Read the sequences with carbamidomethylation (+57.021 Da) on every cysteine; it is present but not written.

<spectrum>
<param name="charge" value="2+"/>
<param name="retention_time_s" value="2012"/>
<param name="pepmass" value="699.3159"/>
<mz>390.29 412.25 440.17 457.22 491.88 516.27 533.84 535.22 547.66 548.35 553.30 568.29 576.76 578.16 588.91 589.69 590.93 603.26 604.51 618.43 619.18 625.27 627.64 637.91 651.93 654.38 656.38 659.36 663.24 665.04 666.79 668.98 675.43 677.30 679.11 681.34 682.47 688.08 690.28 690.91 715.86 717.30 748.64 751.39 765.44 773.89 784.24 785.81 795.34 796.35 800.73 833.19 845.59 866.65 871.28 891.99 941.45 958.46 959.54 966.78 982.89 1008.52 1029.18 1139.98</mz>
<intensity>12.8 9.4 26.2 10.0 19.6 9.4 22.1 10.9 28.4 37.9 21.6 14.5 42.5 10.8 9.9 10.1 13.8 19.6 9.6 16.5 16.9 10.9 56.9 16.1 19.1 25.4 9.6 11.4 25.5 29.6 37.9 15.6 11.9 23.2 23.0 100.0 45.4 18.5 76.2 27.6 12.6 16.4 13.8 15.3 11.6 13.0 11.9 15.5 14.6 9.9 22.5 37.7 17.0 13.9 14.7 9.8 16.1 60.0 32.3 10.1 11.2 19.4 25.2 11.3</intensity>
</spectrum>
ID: GSTGHYNQYSQR (almost certain, 99%)
Elemental formula: C58H84N20O21
Mass error: +3.8 ppm
Explained intensity: 44%
Neutral mass: 1396.617 Da
Matched peaks: y3 390.29, a5 412.25, b5 440.17, y8++ or b10++ 548.35, y4 553.30, y9++ 576.76, b6 603.26, y10++ 627.64, y5 681.34, y5 isotope 682.47, prec-H2O++ 690.28, b7 717.30, y6 795.34, y7-NH3 941.45, y7 958.46, y7 isotope 959.54, b9 1008.52

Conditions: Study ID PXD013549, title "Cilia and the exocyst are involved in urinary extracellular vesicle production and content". The material is from Canis lupus familiaris. The sample was digested using trypsin. Recorded on LTQ Orbitrap Elite. Expect fragment mass errors of up to 0.5 m/z.